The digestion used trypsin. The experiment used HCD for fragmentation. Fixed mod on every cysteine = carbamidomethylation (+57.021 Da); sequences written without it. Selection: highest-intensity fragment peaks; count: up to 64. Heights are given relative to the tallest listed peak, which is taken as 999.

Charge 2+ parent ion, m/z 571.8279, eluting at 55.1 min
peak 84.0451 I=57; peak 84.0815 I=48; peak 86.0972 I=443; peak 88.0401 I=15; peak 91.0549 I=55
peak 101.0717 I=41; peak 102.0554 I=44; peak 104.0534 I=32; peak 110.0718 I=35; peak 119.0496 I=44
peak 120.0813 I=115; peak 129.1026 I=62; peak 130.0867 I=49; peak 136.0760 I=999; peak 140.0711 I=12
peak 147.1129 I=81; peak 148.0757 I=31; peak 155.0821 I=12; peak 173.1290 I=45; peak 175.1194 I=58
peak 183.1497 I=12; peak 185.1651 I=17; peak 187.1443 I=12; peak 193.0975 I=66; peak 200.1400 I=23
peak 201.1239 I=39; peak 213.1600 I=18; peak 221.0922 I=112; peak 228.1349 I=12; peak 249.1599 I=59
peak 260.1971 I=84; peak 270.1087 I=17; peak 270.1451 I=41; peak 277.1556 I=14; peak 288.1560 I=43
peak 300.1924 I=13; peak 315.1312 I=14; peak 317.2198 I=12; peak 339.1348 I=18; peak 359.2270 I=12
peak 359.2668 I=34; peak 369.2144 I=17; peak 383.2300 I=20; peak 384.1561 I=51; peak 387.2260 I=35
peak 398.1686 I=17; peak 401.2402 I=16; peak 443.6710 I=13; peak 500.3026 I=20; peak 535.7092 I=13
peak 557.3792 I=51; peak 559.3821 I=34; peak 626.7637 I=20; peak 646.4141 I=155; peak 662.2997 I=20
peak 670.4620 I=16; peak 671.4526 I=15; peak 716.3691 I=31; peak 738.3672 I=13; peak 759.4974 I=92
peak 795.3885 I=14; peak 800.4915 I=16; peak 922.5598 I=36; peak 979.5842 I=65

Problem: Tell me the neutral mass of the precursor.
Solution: 1141.641 Da. Working: subtract the proton mass 1.00728 from the m/z, then multiply by 2.

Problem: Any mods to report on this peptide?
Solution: Nope.

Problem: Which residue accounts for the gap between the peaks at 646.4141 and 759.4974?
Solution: The interval measures 113.0833 and matches leucine or isoleucine (L/I), residue mass 113.0841.

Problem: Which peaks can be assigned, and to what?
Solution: 147.1129 -> y1+ +K, 260.1971 -> y2+ +L, 359.2668 -> y3+ +V, 559.3821 -> y5+ +SL, 646.4141 -> y6+ +S, 759.4974 -> y7+ +L, 922.5598 -> y8+ +Y, 979.5842 -> y9+ +G, 221.0922 -> b2+ +YG, 384.1561 -> b3+ +Y, 129.1026 -> y1-H2O+, 130.0867 -> y1-NH3+, 193.0975 -> a2+, 173.1290 -> LS-CO internal, 185.1651 -> LV-CO internal, 201.1239 -> LS internal, 213.1600 -> LV internal, 249.1599 -> YL-CO internal, 270.1451 -> LSS-H2O internal, 277.1556 -> YL internal, 288.1560 -> LSS internal, 300.1924 -> SLV internal, 387.2260 -> SSLV internal, 401.2402 -> LSSL internal, 84.0815 -> Imm-K-NH3, 86.0972 -> Imm-L/I, 136.0760 -> Imm-Y

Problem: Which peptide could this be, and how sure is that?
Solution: YGYLSSLVLK, probability 0.99

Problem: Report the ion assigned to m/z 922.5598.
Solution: Ion: y8+. m/z: 922.5598. Corresponds to the last 8 residues (YLSSLVLK), charge 1+.

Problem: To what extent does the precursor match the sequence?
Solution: Calc. m/z 571.8264, error +2.6 ppm.

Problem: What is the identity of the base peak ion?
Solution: Ion Imm-Y is the peak at m/z 136.0760: the immonium ion of tyrosine.

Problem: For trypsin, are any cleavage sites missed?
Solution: No site was missed.